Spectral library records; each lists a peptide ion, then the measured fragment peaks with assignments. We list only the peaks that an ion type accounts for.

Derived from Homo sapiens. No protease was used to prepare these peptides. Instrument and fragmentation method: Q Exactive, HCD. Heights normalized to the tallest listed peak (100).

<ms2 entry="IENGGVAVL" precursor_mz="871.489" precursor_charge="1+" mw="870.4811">
<mz_array>740.394 723.367 712.398 641.324 624.298 623.314 613.330 570.289 553.261 542.296 471.219 357.177 328.161 285.155 243.134 229.093 86.097</mz_array>
<intensity_array>39 57 23 80 100 35 31 54 60 53 32 22 68 29 25 41 36</intensity_array>
<annotation>"b8" "b8-NH3" "a8" "b7" "b7-NH3" "b7-H2O" "a7" "b6" "b6-NH3" "a6" "b5" "b3" "int. NGGV" "int. GGVA" "b2" "int. NGG" "imm(L/I)"</annotation>
</ms2>
Posterior probability: 99%

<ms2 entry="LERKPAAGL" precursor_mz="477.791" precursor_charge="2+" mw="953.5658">
<mz_array>766.456 695.422 527.332 469.283 428.251 421.250 412.243 383.732 356.728 243.133 215.139 189.123 132.102 102.055 86.097 84.081 84.045 70.066</mz_array>
<intensity_array>10 16 14 9 10 37 18 30 10 11 18 19 28 11 100 43 11 47</intensity_array>
<annotation>"b7" "b6" "b4" "p-NH3^2" "y5" "y8^2" "b8^2" "b7^2" "y7^2" "b2" "a2" "y2" "y1" "imm(E)" "imm(L/I)" "imm(K-NH3)" "imm(E-H2O)" "imm(P)"</annotation>
</ms2>
Posterior probability: 99%

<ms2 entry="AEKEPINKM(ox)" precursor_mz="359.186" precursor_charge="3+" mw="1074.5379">
<mz_array>618.327 555.276 458.223 438.238 408.192 173.092 102.055 86.097 84.081 84.045</mz_array>
<intensity_array>7 6 7 4 18 10 8 100 33 5</intensity_array>
<annotation>"y5" "b5" "b4" "y7^2" "y3" "a2" "imm(E)" "imm(L/I)" "imm(K-NH3)" "imm(E-H2O)"</annotation>
</ms2>
Posterior probability: 95%

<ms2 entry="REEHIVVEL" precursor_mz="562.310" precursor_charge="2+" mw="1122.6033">
<mz_array>863.473 764.405 736.411 665.336 552.252 496.762 432.241 382.706 333.172 267.106 261.144 243.134 229.118 201.124 132.102 110.072 102.055 86.097 84.045</mz_array>
<intensity_array>9 18 4 15 18 14 17 39 27 7 4 25 20 9 12 10 8 100 5</intensity_array>
<annotation>"b7" "b6" "a6" "b5" "b4" "b8^2" "b7^2" "b6^2" "b5^2" "int. EH" "y2" "y2-H2O" "int. VE" "int. VE-CO" "y1" "imm(H)" "imm(E)" "imm(L/I)" "imm(E-H2O)"</annotation>
</ms2>
Posterior probability: 99%

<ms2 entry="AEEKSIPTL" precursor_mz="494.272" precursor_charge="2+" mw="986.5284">
<mz_array>856.443 838.431 787.462 658.336 640.327 527.247 485.268 330.202 312.191 233.150 215.139 201.087 199.108 173.092 171.113 132.102 102.055 86.097 84.081 84.045 74.061 70.066</mz_array>
<intensity_array>7 7 7 21 19 7 9 23 11 11 12 25 12 27 5 50 11 100 14 10 7 39</intensity_array>
<annotation>"b8" "b8-H2O" "y7" "b6" "b6-H2O" "b5-H2O" "p-H2O^2" "y3" "y3-H2O" "y2" "y2-H2O" "b2" "int. PT" "a2" "int. PT-CO" "y1" "imm(E)" "imm(L/I)" "imm(K-NH3)" "imm(E-H2O)" "imm(T)" "imm(P)"</annotation>
</ms2>
Posterior probability: 99%